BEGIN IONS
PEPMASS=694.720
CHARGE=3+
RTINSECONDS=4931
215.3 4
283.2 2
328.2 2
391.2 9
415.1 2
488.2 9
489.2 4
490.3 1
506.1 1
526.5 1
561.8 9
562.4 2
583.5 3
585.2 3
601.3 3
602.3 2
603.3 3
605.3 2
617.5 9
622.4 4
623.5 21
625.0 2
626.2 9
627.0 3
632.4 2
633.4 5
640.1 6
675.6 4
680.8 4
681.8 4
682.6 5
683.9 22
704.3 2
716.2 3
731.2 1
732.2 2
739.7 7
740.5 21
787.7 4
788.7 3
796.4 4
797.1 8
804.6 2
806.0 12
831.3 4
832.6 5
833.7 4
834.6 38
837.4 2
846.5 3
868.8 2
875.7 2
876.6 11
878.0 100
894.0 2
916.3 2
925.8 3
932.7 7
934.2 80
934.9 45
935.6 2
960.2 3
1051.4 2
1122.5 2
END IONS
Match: TLISGMIDEPHAIVVDPLR[Label:13C(6)] - secure, 99%
Modifications: a heavy SILAC label on R19; Formula: C86[13C]6H154N24O28S; Calculated monoisotopic mass: 2081.1286 Da; Bonds covered: 11 of 18; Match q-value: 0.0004; Protein match: Prolow-density lipoprotein receptor-related protein 1 (Lrp1, Q91ZX7); Location: 3995-4013; Measured neutral mass: 2081.138 Da
Identified fragments: 391.2: y3; 704.3: y6; 561.8: y10(2+); 626.2: y11(2+); 683.9: y12(2+); 740.5: y13(2+); 806.0: y14(2+); 834.6: y15(2+); 878.0: y16(2+); 934.2: y17(2+); 623.5: y17(3+); 215.3: b2; 328.2: b3; 603.3: b6; 716.2: b7; 831.3: b8; 633.4: b12(2+); 846.5: b16(2+); 797.1: y14-H2O(2+); 585.2: b6-H2O; 488.2: y4-H2O or y13-H2O(3+); 617.5: y11-H2O(2+) or y17-H2O(3+)

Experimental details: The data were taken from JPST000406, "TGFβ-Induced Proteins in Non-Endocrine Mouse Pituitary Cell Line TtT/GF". Source organism: Mus musculus. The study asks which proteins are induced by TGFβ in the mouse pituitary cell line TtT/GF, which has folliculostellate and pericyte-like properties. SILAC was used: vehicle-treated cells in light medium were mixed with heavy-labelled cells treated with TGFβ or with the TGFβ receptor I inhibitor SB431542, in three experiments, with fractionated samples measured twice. TtT/GF cells SILAC-labelled (light Arg/Lys vs 13C6 Arg/Lys); vehicle (light) mixed with TGFβ or SB431542 (heavy) samples; proteins fractionated into about 24 fractions; LC-MS/MS on LTQ Orbitrap. Sample conditions: strain: TtT/GF; material: cultured cells; silac mix: vehicle (light) and SB431542 TGFβ receptor I inhibitor (heavy); fraction: fraction 4. Proteolytic enzyme: trypsin. The mass spectrometer used for acquisition was LTQ Orbitrap. Fragment tolerance: 0.5 m/z.